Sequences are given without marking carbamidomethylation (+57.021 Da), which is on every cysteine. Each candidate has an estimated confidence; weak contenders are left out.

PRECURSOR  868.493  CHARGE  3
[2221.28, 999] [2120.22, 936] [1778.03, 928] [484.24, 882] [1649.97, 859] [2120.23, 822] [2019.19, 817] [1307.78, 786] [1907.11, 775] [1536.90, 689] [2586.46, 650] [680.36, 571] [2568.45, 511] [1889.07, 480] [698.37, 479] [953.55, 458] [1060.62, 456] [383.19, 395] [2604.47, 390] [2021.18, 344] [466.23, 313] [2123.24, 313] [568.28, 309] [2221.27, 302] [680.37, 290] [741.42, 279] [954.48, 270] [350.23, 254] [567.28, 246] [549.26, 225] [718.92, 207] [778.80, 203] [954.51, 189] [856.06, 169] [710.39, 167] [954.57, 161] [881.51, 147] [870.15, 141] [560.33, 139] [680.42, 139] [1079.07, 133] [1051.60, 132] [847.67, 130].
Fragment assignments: 350.23 y6^2+, 1307.78 y12, 1536.90 y14, 1649.97 y15, 1778.03 y16, 953.55 y17^2+, 2019.19 y18, 2120.22 y19, 1060.62 y19^2+, 2221.27 y20, 383.19 b4, 484.24 b5, 698.37 b7, 954.48 b9, 1889.07 y17-17, 1051.60 y19-18^2+, 466.23 b5-18, 567.28 b6-18, 680.36 b7-18
Sequences that fit:
  [-17.0265]-QASLTTLQQITQPQVGQVSLVKPR	90%
Calculated mass: 2602.4442 Da
Cleavages seen: 9 of 23
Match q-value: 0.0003

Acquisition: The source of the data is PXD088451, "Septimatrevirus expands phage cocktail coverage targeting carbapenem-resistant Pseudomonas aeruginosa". The proteins were cleaved with trypsin. Instrument for these spectra: timsTOF HT.